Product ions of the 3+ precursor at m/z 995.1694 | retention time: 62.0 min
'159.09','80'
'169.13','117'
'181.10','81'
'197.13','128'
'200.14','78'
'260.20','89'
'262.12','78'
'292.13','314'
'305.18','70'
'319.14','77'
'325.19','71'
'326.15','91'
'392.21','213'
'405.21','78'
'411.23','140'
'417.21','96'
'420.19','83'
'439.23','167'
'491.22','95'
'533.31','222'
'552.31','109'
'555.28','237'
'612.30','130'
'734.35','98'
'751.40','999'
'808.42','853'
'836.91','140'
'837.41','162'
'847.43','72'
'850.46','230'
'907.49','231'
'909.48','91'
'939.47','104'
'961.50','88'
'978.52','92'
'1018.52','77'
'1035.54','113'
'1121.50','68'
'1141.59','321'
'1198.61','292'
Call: none found

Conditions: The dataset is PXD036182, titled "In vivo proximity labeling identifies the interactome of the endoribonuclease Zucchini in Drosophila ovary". The sample under study is from Drosophila melanogaster. Sample conditions: material: ovary; genotype: transgenic Zucchini-TurboID; treatment: bait: Zucchini-TurboID; extract: streptavidin-enriched biotinylated peptides. Digestion: trypsin. The measurements used Orbitrap Eclipse as the mass spectrometer and HCD for fragmentation.